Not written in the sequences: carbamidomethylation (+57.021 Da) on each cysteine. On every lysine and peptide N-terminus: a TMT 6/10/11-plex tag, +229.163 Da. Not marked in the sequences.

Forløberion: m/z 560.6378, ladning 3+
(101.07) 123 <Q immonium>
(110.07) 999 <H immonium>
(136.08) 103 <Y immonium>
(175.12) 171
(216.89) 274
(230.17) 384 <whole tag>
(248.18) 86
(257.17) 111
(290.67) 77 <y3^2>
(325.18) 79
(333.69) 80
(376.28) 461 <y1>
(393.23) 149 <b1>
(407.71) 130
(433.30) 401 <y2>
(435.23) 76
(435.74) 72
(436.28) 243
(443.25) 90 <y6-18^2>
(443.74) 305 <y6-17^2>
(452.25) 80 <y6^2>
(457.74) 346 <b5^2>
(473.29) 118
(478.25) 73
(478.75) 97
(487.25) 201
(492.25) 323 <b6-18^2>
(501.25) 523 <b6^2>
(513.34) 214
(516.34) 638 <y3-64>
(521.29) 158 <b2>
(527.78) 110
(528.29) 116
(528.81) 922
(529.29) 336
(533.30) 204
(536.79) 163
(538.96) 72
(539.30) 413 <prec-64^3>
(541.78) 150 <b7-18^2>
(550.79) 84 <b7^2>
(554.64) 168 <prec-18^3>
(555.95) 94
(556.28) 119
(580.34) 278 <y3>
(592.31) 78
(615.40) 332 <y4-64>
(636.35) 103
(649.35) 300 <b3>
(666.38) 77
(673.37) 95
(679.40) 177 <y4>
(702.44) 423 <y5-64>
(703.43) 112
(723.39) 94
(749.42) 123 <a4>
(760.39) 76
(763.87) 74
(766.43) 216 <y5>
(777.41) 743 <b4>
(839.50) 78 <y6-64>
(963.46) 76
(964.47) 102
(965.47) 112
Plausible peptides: {"YQQQHSVM(ox)GK": "99%"}
Theoretical neutral mass: 1678.8867 Da; Mass error: +2.9 ppm; Bonds covered: 9 of 9; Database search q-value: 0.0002; Order not fixed by the main ion series: none

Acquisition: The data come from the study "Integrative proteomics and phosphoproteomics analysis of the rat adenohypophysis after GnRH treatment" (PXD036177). The sample material stems from Rattus norvegicus. Recorded for this sample: material: adenohypophysis; multiplexed conditions: negative control and GnRH (gonadorelin) treated. Protein cleavage by trypsin. Spectra from Q Exactive HF, fragmentation method HCD.